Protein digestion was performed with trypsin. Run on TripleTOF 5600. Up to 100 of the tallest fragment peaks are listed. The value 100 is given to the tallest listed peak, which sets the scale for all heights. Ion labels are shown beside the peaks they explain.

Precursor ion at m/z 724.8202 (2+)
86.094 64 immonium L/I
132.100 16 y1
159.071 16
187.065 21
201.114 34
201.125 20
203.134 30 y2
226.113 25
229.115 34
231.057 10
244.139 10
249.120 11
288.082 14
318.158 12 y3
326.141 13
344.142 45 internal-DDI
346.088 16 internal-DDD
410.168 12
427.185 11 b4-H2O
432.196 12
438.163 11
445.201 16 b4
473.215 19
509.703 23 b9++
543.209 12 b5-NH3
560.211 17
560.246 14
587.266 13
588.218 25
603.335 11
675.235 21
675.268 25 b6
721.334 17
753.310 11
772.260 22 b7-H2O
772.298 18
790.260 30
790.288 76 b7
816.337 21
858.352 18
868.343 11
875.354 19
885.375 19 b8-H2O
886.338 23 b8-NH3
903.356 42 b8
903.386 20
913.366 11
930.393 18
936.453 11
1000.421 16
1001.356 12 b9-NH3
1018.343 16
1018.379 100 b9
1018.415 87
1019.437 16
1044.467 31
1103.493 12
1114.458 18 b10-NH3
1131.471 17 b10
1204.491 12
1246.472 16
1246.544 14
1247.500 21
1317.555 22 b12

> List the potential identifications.
#1 SDNKDDDIDIDAI (very strong, 99%)

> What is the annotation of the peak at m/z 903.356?
The peak at m/z 903.356 comes from b8, that is, the first 8 residues (SDNKDDDI), charge 1+.

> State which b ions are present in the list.
b4, b6, b7, b8, b9, b10 and b12.

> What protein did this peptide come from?
Eukaryotic translation initiation factor 5 (EIF5, P55010), residues 419 to 431.